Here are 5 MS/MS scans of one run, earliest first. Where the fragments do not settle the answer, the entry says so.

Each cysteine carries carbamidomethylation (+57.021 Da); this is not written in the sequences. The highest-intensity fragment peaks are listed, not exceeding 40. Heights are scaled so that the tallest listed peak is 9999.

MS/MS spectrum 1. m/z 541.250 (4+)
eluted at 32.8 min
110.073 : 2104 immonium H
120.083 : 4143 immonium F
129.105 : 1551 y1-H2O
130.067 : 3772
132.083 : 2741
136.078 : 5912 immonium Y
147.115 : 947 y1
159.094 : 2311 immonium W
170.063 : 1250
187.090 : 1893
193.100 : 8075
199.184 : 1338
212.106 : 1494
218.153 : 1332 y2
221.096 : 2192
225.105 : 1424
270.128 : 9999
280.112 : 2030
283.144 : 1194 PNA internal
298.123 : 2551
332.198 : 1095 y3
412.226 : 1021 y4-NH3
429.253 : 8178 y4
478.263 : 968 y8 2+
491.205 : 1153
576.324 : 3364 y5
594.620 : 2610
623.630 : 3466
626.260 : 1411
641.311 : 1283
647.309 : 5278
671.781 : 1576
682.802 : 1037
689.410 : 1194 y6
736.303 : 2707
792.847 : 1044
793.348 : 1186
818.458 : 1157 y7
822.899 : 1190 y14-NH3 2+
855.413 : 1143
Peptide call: (ac)-YASHNGPDHWHELFPNAK
Match confidence: 0.90
Modified residues: acetylation on the N-terminus
Bonds covered: 8 of 17
Protein match: Carbonic anhydrase 3 (CA3, P07451)

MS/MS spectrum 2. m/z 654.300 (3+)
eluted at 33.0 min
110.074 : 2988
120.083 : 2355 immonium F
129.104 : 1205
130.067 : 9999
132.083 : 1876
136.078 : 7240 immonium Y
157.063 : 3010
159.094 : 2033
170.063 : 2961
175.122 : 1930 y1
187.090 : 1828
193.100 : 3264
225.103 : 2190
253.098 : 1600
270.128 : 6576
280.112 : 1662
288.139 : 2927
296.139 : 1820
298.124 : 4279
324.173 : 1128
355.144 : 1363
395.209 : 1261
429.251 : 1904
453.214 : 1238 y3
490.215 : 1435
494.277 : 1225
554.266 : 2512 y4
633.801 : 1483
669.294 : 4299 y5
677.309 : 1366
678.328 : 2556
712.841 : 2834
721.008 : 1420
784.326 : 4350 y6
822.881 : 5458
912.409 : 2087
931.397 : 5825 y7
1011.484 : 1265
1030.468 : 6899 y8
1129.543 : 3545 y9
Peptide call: NN(deam)GKTCRVVFDDTYDR
Match confidence: 0.80
Competing matches: N(deam)NGKTCRVVFDDTYDR (0.10)
Protein match: Carbonic anhydrase 3 (CA3, P07451)

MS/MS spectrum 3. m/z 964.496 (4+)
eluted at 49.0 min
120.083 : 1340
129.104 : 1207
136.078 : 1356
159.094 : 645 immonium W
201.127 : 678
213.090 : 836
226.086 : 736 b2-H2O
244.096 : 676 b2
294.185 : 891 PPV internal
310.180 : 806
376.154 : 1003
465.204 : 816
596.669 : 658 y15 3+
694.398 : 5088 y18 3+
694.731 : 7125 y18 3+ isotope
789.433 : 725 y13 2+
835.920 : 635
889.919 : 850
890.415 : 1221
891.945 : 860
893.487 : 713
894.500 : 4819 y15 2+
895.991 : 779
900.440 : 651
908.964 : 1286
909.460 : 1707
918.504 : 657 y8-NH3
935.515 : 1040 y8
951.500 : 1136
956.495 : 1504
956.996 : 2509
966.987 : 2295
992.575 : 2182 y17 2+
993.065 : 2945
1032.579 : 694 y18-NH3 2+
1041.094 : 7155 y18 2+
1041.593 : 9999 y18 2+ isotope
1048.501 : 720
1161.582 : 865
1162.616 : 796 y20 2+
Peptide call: DQMAKLRSLLSSAENEPPVPLVSNWRPPQPINNR via the M+1 peak
Match confidence: 0.40
Competing matches: DQMAKLRSLLSSAEN(deam)EPPVPLVSNWRPPQPINNR (0.10); DQ(deam)MAKLRSLLSSAENEPPVPLVSNWRPPQPINNR (0.10)

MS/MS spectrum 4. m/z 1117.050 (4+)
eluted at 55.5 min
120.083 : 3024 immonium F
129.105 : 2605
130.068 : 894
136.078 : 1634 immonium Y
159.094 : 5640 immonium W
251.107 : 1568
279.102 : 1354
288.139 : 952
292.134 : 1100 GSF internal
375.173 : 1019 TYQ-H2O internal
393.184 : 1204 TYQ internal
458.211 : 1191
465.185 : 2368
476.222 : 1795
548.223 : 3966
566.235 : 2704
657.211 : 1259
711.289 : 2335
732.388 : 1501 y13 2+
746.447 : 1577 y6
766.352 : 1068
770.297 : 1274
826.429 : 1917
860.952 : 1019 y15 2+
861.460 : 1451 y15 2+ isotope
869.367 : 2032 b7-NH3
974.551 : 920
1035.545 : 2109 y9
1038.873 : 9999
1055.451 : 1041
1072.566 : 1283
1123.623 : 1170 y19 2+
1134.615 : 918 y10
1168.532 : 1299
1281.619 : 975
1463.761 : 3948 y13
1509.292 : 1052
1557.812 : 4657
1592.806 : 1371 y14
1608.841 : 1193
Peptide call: YWTYQGSFTTPPCEECIVWLLLKEPMTVSSDQMAKLR
Match confidence: 0.60

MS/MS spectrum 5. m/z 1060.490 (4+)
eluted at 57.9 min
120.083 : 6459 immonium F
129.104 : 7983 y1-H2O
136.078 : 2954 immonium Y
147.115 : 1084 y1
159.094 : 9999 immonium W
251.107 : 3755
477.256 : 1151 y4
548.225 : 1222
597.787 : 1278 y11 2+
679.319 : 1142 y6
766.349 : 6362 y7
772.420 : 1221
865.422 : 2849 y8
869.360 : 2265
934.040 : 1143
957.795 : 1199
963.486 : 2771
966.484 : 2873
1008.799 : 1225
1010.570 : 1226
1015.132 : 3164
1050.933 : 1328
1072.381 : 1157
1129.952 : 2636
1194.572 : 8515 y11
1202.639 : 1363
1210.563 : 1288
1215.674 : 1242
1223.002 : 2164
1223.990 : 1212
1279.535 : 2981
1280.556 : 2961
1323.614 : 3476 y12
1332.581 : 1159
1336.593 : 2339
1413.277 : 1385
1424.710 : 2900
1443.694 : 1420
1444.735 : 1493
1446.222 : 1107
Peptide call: (carb)-YWTYQGSFTTPPCEECIVWLLLKEPMTVSSDQMAK
Match confidence: 0.60

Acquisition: The sample under study is from Homo sapiens. Ions fragmented via HCD.